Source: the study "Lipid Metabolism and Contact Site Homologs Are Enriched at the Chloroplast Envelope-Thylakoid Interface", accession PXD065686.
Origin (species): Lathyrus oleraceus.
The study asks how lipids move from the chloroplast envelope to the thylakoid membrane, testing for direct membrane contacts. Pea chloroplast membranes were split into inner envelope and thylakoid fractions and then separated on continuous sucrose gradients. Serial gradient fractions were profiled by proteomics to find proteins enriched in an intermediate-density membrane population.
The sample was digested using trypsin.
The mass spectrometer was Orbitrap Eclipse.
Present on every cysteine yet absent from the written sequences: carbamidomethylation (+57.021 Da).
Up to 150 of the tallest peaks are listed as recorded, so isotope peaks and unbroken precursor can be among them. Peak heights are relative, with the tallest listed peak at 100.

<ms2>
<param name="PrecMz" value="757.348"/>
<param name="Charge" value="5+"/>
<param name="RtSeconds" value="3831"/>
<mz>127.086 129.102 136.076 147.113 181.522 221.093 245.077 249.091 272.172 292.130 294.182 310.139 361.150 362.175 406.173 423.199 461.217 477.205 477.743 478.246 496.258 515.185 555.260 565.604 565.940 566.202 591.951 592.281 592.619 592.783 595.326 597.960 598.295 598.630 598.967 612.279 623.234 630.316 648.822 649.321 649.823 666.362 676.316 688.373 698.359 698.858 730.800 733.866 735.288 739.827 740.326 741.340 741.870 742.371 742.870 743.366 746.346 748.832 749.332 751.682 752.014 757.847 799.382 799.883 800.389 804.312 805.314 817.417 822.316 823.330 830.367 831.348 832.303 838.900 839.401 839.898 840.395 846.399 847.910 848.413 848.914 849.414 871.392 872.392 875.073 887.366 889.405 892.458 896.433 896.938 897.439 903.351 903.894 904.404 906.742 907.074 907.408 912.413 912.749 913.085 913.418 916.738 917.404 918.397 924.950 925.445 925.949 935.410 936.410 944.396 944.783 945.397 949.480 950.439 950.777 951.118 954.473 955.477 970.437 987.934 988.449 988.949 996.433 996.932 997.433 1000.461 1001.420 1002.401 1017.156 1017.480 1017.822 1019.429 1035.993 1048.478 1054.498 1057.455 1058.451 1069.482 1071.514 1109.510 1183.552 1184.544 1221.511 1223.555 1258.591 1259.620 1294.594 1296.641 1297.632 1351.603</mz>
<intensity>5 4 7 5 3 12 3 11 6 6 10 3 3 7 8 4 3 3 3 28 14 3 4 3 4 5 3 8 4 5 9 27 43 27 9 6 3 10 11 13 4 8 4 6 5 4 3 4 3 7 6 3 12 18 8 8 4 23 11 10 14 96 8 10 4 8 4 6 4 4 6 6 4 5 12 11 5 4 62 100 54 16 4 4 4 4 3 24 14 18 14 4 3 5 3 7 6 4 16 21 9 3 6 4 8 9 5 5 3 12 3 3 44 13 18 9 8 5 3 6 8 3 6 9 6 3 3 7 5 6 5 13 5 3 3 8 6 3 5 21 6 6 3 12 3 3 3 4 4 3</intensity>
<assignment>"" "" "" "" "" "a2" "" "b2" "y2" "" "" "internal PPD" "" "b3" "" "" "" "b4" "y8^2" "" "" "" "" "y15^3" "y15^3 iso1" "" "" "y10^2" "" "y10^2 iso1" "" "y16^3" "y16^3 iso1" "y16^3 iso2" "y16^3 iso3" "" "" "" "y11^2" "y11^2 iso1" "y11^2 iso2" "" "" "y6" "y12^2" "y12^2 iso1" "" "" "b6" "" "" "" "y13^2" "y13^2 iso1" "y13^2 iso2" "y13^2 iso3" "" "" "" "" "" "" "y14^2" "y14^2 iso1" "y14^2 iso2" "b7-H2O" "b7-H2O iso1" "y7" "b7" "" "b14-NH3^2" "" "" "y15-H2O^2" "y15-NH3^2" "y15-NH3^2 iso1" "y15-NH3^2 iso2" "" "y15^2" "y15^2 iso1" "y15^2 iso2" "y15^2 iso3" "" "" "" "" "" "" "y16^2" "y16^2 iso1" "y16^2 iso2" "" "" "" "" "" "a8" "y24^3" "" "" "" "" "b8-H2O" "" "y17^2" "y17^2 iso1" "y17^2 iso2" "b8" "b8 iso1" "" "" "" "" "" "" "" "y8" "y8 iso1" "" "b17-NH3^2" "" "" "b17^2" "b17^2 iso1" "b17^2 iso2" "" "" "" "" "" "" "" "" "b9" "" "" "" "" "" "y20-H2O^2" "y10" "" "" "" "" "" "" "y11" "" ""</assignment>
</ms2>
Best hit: M[+15.9949]TIDEESLLNNRDEEEGPPDSVLNDHESNSKPR
Confidence: 99%
Modifications: oxidation on M1 | Molecular formula: C153H244N46O64S | Monoisotopic mass: 3781.6973 Da | Backbone bonds with an ion: 19 of 32 | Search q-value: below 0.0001 | Order not shown by the fragments: M1-T2, N10-E16, N24-D25, S28-K31, P32-R33